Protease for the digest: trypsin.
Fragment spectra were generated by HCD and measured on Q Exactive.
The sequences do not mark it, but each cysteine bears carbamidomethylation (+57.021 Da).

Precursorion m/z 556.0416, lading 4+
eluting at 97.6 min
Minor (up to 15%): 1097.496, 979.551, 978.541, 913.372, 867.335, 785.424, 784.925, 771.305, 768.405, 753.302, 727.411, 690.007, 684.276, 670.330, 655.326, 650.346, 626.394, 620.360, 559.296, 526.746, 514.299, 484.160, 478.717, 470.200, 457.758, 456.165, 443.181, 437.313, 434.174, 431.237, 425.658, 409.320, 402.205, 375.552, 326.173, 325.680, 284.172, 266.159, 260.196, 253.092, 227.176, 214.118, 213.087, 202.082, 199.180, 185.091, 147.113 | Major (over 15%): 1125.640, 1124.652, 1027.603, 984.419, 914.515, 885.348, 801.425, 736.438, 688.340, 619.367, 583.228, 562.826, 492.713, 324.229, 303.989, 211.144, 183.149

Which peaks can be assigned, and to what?
562.826: y9++, 914.515: y7, 183.149: int. LP-CO, 885.348: b8, 984.419: b9, 801.425: y6, 211.144: int. LP, 688.340: y5, 1124.652: y9, 324.229: int. LPL, 619.367: y10++, 583.228: b5, 492.713: b9++, 1027.603: y8, 484.160: b4, 375.552: y9+++, 867.335: b8-H2O, 559.296: y4, 684.276: b6, 284.172: y2, 431.237: y3, 1097.496: b10, 147.113: y1, 443.181: b8++, 434.174: b8-H2O++, 437.313: int. LPLL, 771.305: b7, 214.118: int. NV, 202.082: int. SN, 266.159: y2-H2O, 457.758: y7++, 456.165: a4, 227.176: int. LL, 199.180: int. LL-CO, 514.299: y8++, 670.330: y5-H2O, 753.302: b7-H2O, 253.092: int. DH

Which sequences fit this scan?
ACDHVTSNVLPLLLEQFHK
P(correct): 99%

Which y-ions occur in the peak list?
y1, y2, y3, y4, y5, y6, y7, y8, y9 and y10.

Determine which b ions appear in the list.
b4, b5, b6, b7, b8, b9 and b10.

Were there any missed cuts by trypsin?
No, none.

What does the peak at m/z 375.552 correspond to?
m/z 375.552: y9+++, the last 9 residues (PLLLEQFHK), charge 3+.